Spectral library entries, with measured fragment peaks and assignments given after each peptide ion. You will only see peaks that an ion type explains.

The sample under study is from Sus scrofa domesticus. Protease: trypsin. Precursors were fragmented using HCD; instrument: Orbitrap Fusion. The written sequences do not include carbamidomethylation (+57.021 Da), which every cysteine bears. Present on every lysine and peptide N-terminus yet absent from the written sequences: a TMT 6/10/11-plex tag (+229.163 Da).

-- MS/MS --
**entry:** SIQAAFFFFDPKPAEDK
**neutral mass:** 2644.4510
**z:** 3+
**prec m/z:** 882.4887
mz	int	label
621.875	1000	y7 2+
230.170	801	tag ion
376.275	507	y1
788.433	406	y5
700.417	227	b5
120.081	184	immonium F
558.345	182	b3
847.486	166	b6
629.380	146	b4
317.202	106	b1
994.553	104	b7
430.286	103	b2
1403.715	102	b10
973.527	84	y12 2+
455.318	76	PK internal
752.448	61	PKPAE internal
169.097	61	PA internal
867.470	59	PKPAED internal
491.300	58	y2
Posterior probability: 99%

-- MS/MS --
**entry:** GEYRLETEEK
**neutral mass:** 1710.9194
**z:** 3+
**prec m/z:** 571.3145
mz	int	label
230.170	1000	tag ion
376.276	392	y1
416.234	202	b2
718.372	181	b4-NH3
648.854	159	y8 2+
505.318	142	y2
634.361	117	y3
102.055	110	immonium E
136.076	99	immonium Y
977.528	82	b6
Posterior probability: 99%

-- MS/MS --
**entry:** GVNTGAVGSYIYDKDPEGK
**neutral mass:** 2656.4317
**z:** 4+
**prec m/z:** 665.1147
mz	int	label
729.408	1000	b6
659.390	776	y4
658.372	506	b5
136.075	490	immonium Y
705.386	445	y8 2+
230.170	416	tag ion
433.296	317	y2
761.928	272	y9 2+
376.275	239	y1
701.414	221	a6
915.486	209	y12 2+
751.380	193	YDKD internal
828.475	191	b7
566.341	181	y6 2+
623.855	181	y7 2+
954.519	163	b9-H2O
473.291	120	DK internal
562.338	115	y3
500.302	112	b3
386.260	103	b2
886.973	85	y11 2+
601.348	83	b4
Posterior probability: 99%

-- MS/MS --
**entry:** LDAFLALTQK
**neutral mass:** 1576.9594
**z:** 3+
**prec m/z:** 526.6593
mz	int	label
676.385	1000	b4
376.275	637	y1
529.318	559	b3
789.470	506	b5
605.381	430	y3
860.505	399	b6
504.333	353	y2
230.170	338	tag ion
120.081	260	immonium F
458.280	254	b2
648.391	217	a4
487.307	149	y2-NH3
718.464	112	y4
343.254	90	b1
761.473	79	a5
501.321	73	a3
700.455	52	y4-H2O
244.157	52	y2-NH3 2+
771.491	47	y5-H2O
315.260	46	a1
215.139	42	LT internal
486.322	41	y2-H2O
832.511	32	a6
230.114	32	TQ internal
350.731	31	y4-H2O 2+
303.194	31	y3 2+
587.370	27	y3-H2O
Posterior probability: 99%